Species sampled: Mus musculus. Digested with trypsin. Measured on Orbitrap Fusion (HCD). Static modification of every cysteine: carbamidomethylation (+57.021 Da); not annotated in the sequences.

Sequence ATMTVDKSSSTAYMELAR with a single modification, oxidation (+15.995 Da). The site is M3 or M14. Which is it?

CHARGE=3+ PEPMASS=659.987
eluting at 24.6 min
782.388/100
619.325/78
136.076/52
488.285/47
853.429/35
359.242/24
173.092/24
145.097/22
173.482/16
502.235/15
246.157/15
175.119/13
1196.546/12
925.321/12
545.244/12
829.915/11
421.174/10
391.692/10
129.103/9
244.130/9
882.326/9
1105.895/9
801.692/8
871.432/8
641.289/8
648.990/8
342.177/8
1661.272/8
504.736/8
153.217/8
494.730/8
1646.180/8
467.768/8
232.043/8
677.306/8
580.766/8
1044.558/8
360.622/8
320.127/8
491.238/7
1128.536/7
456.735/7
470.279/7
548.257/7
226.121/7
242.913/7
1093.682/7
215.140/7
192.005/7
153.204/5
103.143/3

The assignment to M3 agrees with y5 at 619.325, y6 at 782.388 and y7 at 853.429, while the assignment to M14 does not. site: M3 | peptide: ATM(ox)TVDKSSSTAYMELAR.

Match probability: 99%
Fragment assignments: 136.076 imm. Y, 145.097 a2, 173.092 b2, 175.119 y1, 244.130 int. DK, 246.157 y2, 320.127 b3, 359.242 y3, 391.692 y6^2, 421.174 b4, 470.279 y4-18, 488.285 y4, 502.235 b5-18, 619.325 y5, 782.388 y6, 829.915 y15^2, 853.429 y7, 1128.536 y10, 1196.546 b12